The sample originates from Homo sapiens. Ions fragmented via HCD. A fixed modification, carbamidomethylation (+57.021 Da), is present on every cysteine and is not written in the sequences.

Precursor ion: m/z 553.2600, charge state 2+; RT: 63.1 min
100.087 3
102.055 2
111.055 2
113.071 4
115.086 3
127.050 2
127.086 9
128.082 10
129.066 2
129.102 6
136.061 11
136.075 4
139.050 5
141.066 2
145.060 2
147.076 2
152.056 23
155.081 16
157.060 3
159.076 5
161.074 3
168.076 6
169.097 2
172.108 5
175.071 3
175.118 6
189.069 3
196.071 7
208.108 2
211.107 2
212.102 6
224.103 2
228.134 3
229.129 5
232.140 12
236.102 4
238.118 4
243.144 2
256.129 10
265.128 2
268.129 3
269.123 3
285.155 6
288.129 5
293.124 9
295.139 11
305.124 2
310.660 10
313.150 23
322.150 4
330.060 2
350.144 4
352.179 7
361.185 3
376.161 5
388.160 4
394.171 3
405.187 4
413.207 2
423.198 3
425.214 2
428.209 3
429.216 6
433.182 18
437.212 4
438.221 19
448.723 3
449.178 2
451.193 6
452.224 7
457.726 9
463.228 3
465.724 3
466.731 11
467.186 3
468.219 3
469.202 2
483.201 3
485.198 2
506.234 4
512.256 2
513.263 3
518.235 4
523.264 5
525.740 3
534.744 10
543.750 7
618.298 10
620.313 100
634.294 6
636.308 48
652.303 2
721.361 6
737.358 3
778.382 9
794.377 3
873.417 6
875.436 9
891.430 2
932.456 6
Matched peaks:
ion	m/z
imm. Y	136.075
y_1	175.118
internal GPG	212.102
y_2	232.140
internal PGT-H2O	238.118
internal PGT	256.129
y_6^2	310.660
internal GPGT	313.150
y_7-H2O^2	352.179
y_7^2	361.185
y_9-H2O^2	429.216
y_9^2	438.221
y_4	452.224
y_10-H2O^2	457.726
y_10^2	466.731
y_5-NH3	506.234
y_5	523.264
y_6	620.313
y_7	721.361
y_8	778.382
y_9	875.436
y_10	932.456
Proposed peptides: {"(ac)-MGPGTPAGYGR": "high, 99%"}
Modifications: acetylation on the N-terminus
Chemical formula: C47H72N14O15S
Calculated mass: 1104.5022 Da
Intensity explained: 41%
Protein: Splicing factor, proline- and glutamine-rich (SFPQ, P23246)
Protein positions: 683-693